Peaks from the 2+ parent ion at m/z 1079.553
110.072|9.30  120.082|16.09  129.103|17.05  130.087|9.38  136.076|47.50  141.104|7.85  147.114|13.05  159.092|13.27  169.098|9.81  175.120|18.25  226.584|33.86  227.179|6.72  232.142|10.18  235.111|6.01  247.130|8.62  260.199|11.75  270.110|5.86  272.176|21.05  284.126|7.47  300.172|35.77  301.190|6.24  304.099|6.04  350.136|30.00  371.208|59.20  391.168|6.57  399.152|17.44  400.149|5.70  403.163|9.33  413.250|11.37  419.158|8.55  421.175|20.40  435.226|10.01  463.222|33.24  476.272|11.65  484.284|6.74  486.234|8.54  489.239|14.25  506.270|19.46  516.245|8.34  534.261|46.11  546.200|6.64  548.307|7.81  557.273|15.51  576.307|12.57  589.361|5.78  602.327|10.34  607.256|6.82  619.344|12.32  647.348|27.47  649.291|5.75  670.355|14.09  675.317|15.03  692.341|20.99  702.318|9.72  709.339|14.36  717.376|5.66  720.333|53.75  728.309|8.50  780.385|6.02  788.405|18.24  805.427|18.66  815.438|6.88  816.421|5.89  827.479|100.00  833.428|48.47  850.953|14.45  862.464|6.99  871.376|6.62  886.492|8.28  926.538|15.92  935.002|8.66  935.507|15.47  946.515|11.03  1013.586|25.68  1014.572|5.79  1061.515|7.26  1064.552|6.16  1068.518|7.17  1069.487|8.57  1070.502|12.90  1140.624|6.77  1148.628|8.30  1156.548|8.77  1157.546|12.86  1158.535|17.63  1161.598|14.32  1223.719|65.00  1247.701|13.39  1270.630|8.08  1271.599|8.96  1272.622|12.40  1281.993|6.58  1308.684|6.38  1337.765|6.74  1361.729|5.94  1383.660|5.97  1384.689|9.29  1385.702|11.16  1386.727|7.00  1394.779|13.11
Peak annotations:
mz,ion
175.120,y1+
232.142,y2+
827.479,y9+
926.538,y10+
1013.586,y11+
1223.719,y13+
1337.765,y14+
1394.779,y15+
304.099,b3+
403.163,b4+
Candidate: GMDVVDM[+15.9949]GNPLSVPVGGATLGR
Estimated confidence: very likely, 90%
PTMs: oxidation on M7
Formula: C90H152N26O31S2
Theoretical neutral mass: 2157.0558 Da
Share of listed intensity explained: 18%
Protein's organism: Arabidopsis thaliana
Neutral mass: 2157.091 Da
Order not fixed by the main ion series: G1-D3, V5-M7, P10-L11, P14-L20

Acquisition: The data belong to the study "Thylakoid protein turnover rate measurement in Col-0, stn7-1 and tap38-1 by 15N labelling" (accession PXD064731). This one is from Arabidopsis thaliana. Thylakoid proteins reduced (TCEP), alkylated (iodoacetamide), trypsin in-solution digest, C18 desalting; nano-LC (Ultimate 3000, PepMap C18) on Orbitrap Exploris 240 with a long acetonitrile gradient; 15N metabolic labelling for turnover. The sample: strain: Col-0; genotype: wild type; treatment: 15N metabolic labelling. Digest: trypsin. Run on Orbitrap Exploris 240, fragmented with HCD.